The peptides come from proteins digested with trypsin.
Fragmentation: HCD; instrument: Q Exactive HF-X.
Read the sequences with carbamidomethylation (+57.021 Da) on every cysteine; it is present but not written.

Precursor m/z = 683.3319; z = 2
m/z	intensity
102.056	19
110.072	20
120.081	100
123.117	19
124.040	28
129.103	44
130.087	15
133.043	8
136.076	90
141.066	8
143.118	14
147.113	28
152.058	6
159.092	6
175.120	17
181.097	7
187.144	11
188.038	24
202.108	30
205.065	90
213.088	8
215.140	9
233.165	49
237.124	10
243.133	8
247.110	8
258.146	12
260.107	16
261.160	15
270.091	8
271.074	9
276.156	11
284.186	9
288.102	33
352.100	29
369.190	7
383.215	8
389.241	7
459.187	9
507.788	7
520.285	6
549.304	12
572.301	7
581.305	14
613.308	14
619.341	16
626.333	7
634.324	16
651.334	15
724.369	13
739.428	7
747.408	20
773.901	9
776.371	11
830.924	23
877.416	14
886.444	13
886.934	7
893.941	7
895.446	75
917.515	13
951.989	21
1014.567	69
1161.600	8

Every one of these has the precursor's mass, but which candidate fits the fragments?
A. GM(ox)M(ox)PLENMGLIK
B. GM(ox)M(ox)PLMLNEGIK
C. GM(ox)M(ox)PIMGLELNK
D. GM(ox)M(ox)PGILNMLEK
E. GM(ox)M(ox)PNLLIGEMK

D: GM(ox)M(ox)PGILNMLEK. Ion matches (b and y): 8 for A, 8 for B, 9 for C, 13 for D and 8 for E.

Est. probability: 0.99
Peak identities: b2 (205.065) | y9 (1014.567) | y1-H2O (129.103) | b3-CH4SO (288.102) | b3 (352.100) | y1 (147.113) | y6 (747.408) | imm E (102.056) | y5 (634.324) | precursor-CH4SO++ (651.334) | y1-NH3 (130.087) | y10++ (581.305) | y8 (917.515) | y10-CH4SO++ (549.304) | y2-H2O (258.146) | y2 (276.156) | b2-CH4SO (141.066) | y10 (1161.600) | y10-H2O++ (572.301) | y9++ (507.788) | y3 (389.241) | PGILNM internal (626.333) | y4 (520.285)